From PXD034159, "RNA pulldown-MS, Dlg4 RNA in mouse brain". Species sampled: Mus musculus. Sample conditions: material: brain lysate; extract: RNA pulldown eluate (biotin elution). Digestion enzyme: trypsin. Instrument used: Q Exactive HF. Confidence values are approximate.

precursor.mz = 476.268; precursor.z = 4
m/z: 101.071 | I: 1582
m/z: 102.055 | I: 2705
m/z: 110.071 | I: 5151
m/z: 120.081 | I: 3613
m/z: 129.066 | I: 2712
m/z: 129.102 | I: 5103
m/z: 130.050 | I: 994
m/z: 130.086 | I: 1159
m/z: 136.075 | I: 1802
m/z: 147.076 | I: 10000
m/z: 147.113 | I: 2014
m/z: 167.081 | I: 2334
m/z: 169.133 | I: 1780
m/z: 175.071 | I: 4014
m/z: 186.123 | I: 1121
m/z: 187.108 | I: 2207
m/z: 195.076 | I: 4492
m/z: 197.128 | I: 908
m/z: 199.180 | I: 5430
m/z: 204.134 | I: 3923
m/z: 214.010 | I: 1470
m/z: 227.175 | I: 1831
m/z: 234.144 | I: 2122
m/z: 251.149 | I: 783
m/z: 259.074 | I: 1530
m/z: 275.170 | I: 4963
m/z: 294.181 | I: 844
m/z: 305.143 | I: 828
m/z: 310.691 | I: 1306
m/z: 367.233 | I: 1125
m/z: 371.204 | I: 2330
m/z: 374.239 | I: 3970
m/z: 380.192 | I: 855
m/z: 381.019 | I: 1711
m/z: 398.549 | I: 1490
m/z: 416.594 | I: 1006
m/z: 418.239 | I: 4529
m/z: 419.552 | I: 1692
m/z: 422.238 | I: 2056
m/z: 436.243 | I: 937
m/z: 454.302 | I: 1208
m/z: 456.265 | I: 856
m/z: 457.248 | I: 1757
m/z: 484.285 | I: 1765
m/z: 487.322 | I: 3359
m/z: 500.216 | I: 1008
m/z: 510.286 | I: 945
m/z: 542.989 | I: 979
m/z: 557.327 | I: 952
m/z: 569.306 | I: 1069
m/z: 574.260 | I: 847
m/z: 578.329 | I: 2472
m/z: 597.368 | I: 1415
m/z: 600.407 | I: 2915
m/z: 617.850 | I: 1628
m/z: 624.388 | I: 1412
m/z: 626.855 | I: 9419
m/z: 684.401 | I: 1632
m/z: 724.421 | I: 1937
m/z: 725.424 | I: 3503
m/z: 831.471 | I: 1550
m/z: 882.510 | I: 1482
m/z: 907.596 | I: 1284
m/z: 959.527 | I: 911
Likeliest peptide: QM(+15.99)ELHPDKPPILLVAGK - very high
Mods: oxidation on M2
Elemental formula: C86H144N22O24S
Theoretical neutral mass: 1901.0445 Da
Bond coverage: 9 of 16
Source protein: Unconventional myosin-VI (Myo6, Q64331)
Organism: Mus musculus
Annotation:
m/z: 101.071 | I: 1582 (a1)
m/z: 102.055 | I: 2705 (E immonium)
m/z: 110.071 | I: 5151 (H immonium)
m/z: 120.081 | I: 3613 (?)
m/z: 129.066 | I: 2712 (?)
m/z: 129.102 | I: 5103 (y1-H2O)
m/z: 130.050 | I: 994 (?)
m/z: 130.086 | I: 1159 (y1-NH3)
m/z: 136.075 | I: 1802 (?)
m/z: 147.076 | I: 10000 (?)
m/z: 147.113 | I: 2014 (y1)
m/z: 167.081 | I: 2334 (?)
m/z: 169.133 | I: 1780 (?)
m/z: 175.071 | I: 4014 (?)
m/z: 186.123 | I: 1121 (y2-H2O)
m/z: 187.108 | I: 2207 (y2-NH3)
m/z: 195.076 | I: 4492 (?)
m/z: 197.128 | I: 908 (?)
m/z: 199.180 | I: 5430 (?)
m/z: 204.134 | I: 3923 (y2)
m/z: 214.010 | I: 1470 (?)
m/z: 227.175 | I: 1831 (?)
m/z: 234.144 | I: 2122 (?)
m/z: 251.149 | I: 783 (?)
m/z: 259.074 | I: 1530 (b2-NH3)
m/z: 275.170 | I: 4963 (y3)
m/z: 294.181 | I: 844 (?)
m/z: 305.143 | I: 828 (?)
m/z: 310.691 | I: 1306 (?)
m/z: 367.233 | I: 1125 (?)
m/z: 371.204 | I: 2330 (?)
m/z: 374.239 | I: 3970 (y4)
m/z: 380.192 | I: 855 (int ELH)
m/z: 381.019 | I: 1711 (?)
m/z: 398.549 | I: 1490 (?)
m/z: 416.594 | I: 1006 (y12^3)
m/z: 418.239 | I: 4529 (?)
m/z: 419.552 | I: 1692 (?)
m/z: 422.238 | I: 2056 (?)
m/z: 436.243 | I: 937 (?)
m/z: 454.302 | I: 1208 (y9^2)
m/z: 456.265 | I: 856 (?)
m/z: 457.248 | I: 1757 (?)
m/z: 484.285 | I: 1765 (?)
m/z: 487.322 | I: 3359 (y5)
m/z: 500.216 | I: 1008 (b4-H2O)
m/z: 510.286 | I: 945 (?)
m/z: 542.989 | I: 979 (y15^3)
m/z: 557.327 | I: 952 (?)
m/z: 569.306 | I: 1069 (?)
m/z: 574.260 | I: 847 (?)
m/z: 578.329 | I: 2472 (?)
m/z: 597.368 | I: 1415 (?)
m/z: 600.407 | I: 2915 (y6)
m/z: 617.850 | I: 1628 (?)
m/z: 624.388 | I: 1412 (y12^2)
m/z: 626.855 | I: 9419 (?)
m/z: 684.401 | I: 1632 (y13-NH3^2)
m/z: 724.421 | I: 1937 (?)
m/z: 725.424 | I: 3503 (?)
m/z: 831.471 | I: 1550 (?)
m/z: 882.510 | I: 1482 (?)
m/z: 907.596 | I: 1284 (y9)
m/z: 959.527 | I: 911 (?)
Likely co-fragmented peptide: SSPPVQFSLLHSK (3+, m/z 476.26): b2 175.071, y2 234.144, y3 371.204, y4 484.285, y5 597.368, y7 831.471, y8 959.527